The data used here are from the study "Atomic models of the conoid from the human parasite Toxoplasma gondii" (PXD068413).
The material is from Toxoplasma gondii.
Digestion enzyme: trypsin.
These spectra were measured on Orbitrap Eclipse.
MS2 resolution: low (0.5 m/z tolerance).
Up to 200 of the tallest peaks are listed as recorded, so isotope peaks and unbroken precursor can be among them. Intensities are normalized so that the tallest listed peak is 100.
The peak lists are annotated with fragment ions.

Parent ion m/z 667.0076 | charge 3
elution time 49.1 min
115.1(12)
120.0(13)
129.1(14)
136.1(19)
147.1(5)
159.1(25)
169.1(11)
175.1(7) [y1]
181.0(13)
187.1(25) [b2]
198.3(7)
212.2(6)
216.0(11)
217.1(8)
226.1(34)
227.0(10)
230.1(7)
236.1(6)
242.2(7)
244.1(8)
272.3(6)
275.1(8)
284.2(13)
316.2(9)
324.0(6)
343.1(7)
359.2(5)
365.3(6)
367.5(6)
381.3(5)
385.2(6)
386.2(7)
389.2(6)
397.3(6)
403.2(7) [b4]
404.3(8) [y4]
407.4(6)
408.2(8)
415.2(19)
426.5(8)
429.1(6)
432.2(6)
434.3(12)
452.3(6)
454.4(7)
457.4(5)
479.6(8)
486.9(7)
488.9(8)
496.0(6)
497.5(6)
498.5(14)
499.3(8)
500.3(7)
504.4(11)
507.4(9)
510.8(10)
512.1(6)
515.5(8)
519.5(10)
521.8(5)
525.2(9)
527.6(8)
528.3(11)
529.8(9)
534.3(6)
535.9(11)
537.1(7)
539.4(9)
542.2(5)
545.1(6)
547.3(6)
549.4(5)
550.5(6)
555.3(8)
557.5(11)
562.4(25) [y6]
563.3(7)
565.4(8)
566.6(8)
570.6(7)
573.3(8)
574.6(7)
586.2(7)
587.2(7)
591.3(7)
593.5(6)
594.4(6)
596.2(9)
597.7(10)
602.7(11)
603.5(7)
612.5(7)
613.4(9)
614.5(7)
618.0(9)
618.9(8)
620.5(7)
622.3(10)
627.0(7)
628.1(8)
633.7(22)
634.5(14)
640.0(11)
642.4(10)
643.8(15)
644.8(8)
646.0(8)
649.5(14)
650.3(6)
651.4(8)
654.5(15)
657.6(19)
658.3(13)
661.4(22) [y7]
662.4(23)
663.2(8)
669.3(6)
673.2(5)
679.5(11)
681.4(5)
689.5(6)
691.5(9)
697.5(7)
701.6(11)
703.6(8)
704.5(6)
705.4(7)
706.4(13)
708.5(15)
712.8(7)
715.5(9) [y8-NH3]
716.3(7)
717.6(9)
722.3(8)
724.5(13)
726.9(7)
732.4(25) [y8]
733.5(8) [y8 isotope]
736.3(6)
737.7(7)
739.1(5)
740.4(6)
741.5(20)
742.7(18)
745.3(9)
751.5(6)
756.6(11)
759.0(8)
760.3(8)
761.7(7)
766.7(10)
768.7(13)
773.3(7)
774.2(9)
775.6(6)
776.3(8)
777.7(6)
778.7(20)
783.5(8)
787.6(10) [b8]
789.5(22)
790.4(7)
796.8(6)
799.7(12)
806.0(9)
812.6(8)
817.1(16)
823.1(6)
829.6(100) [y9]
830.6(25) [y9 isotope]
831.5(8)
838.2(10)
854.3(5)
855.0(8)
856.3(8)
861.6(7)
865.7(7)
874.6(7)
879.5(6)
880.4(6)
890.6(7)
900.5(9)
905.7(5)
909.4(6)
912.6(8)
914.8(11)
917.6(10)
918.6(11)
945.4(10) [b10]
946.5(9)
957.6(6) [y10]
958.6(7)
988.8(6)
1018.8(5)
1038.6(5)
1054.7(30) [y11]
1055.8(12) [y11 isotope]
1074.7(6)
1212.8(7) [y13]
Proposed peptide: SVESPSSLSAPQPAVSAASAR
ID confidence: firm
Also possible: n/a
Elemental formula: C83H139N25O32 | Monoisotopic mass: 1998.0018 Da | Precursor error: -0.4 ppm | Intensity explained: 17% | Protein: Carrier superfamily protein (TGME49_248950, S8EVK3) | Observed mass: 1998.001 Da | Stretches of unproven order: S1-V2, E3-S4, P5-L8, S9-A10, S16-A17, A18-A20